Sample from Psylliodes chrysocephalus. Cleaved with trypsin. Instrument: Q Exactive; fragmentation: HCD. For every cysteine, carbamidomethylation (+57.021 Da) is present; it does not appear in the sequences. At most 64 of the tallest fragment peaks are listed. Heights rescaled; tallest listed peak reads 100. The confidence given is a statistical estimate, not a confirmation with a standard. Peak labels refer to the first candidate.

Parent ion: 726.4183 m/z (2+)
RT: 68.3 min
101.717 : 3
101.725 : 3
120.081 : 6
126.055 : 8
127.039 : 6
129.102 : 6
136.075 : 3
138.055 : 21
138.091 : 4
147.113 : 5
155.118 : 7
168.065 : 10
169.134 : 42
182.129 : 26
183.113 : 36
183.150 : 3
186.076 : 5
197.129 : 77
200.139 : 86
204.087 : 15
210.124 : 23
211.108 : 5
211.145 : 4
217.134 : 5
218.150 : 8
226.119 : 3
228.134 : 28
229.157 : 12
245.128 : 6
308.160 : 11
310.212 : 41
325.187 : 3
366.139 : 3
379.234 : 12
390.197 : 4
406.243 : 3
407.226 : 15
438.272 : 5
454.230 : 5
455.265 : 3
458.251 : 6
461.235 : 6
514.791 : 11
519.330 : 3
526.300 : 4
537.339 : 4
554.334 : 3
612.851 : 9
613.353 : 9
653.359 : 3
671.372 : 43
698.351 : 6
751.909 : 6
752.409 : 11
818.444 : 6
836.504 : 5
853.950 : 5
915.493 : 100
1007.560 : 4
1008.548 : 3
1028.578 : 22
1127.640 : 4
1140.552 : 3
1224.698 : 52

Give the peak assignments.
y(9)+ (915.49) | a(2)+ (200.14) | internal-VP (197.13) | y(12)+ (1224.70) | y(7)+ (671.37) | internal-VP-CO (169.13) | internal-PVL (310.21) | b(2)+ (228.13) | b(2)-H2O+ (210.12) | y(10)+ (1028.58) | b(4)-NH3+ (407.23) | b(3)-NH3+ (308.16) | y(10)++ (514.79) | y(12)++ 13C (613.35) | y(12)++ (612.85) | y(2)+ (218.15) | y(8)+ (818.44) | y(5)+ (461.24) | internal-PF (245.13) | y(9)++ (458.25) | Imm-F (120.08) | y(1)-H2O+ (129.10) | y(1)+ (147.11) | b(2)-NH3+ (211.11) | internal-PLAGD (454.23) | internal-PF-CO (217.13) | y(11)+ (1127.64) | internal-PFPLA (526.30) | y(4)+ (390.20) | internal-LP (211.15) | b(5)+ (537.34) | internal-PVLPF (554.33) | y(7)-H2O+ (653.36) | b(3)+ (325.19) | internal-LP-CO (183.15) | b(4)-H2O+ (406.24) | b(5)-H2O+ (519.33) | internal-LPFP (455.27)

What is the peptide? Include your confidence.
  QVPVLPFPLAGDAK, 0.99